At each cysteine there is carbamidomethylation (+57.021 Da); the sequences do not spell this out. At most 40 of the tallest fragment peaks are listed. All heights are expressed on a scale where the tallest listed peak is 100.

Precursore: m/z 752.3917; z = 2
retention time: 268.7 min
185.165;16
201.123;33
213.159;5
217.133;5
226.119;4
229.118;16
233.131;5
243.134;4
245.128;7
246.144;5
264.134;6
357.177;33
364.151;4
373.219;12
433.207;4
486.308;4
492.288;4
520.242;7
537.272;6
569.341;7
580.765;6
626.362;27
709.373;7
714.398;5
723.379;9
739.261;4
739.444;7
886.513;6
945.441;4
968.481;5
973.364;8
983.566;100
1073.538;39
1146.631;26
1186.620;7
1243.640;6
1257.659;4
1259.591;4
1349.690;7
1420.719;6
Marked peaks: [(201.12, "a2"), (217.13, "internal PF-CO"), (229.12, "b2"), (245.13, "internal PF"), (357.18, "b3"), (373.22, "y3"), (492.29, "y9++"), (520.24, "b4"), (569.34, "y5"), (626.36, "y6"), (739.44, "y7"), (886.51, "y8"), (983.57, "y9"), (1146.63, "y10"), (1257.66, "y11-NH3")]
Peptide: DIQYPFLGPVPTR picked at isotope +1 - 0.90
Modifications: none | Explained intensity: 62% | Bond coverage: 8 of 12 | Taxon: Homo sapiens

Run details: The analysed material came from Homo sapiens. Sample conditions: material: cell lysate tryptic digest; method: 1D RP UHPLC-MS/MS, 480 min gradient. Enzyme: trypsin. Fragmented using HCD.